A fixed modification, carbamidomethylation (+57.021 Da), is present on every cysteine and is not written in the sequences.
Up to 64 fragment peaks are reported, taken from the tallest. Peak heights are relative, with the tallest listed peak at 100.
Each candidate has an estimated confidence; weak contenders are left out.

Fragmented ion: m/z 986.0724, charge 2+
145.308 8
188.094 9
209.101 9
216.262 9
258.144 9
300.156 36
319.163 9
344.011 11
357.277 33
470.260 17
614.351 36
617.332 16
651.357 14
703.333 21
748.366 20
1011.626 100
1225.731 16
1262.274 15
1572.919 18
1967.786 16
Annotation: 1011.626 y10, 300.156 b3, 614.351 y6, 748.366 b7, 1572.919 y15, 470.260 b5, 617.332 b6, 319.163 y3
Ranking:
1. DALVAFMLVGVLKPVVGDK, probability 0.90
Modifications: none | Elemental formula: C92H155N21O24S | Calculated monoisotopic mass: 1970.1275 Da | Error: +1.4 ppm | Matched intensity: 60% | Precursor neutral mass: 1970.130 Da

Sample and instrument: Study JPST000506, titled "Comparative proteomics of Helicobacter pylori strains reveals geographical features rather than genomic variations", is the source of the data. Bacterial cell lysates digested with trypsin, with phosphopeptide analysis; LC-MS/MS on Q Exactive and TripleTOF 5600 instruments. Recorded for this sample: organism: Helicobacter pylori. The protease here was trypsin.